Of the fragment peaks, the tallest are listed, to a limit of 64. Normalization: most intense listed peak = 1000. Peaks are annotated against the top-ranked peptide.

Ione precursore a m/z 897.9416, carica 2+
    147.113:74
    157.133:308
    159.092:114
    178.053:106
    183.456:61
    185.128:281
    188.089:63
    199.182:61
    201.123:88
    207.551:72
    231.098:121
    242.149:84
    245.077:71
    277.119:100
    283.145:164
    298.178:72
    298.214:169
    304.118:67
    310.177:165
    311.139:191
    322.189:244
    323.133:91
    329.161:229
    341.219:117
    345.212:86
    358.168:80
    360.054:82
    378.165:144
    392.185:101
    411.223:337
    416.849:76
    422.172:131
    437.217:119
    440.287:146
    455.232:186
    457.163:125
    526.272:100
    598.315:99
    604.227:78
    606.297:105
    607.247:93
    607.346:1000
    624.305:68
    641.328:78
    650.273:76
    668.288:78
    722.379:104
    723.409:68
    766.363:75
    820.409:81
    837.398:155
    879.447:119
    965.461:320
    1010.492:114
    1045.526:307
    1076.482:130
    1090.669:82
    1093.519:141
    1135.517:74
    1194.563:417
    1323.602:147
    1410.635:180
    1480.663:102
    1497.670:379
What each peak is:
607.35: y5
1194.56: y10
1497.67: y13
411.22: y3
965.46: y8
157.13: a2
185.13: b2
1410.64: y12
298.21: b3
310.18: y2
837.40: y7
1323.60: y11
1093.52: y9
1076.48: y9-NH3
231.10: ET internal
722.38: y6
1480.66: y13-NH3
201.12: LS internal
147.11: y1
298.18: PVT internal
Candidates:
1) ALLSSETQQDDPVTYK [99%]
PTMs: none
Elemental formula: C77H123N19O30
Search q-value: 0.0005
Neutral mass: 1793.869 Da
Cleavage: one end was not made by the enzyme

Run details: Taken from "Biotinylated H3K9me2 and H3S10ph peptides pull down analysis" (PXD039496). The specimen is from Mus musculus. The sample: strain: EGFP-SSC cell line; material: spermatogonial stem cell lysate; treatment: H3S10ph peptide bait; time: 48 h differentiation co-culture; extract: biotin-streptavidin peptide pull-down, on-bead digest. Proteins were subjected to digestion with trypsin. Mass spectrometer: Orbitrap Fusion Lumos. Peaks come from MaxQuant's processed lists, in which most multiply charged fragments are given as 1+.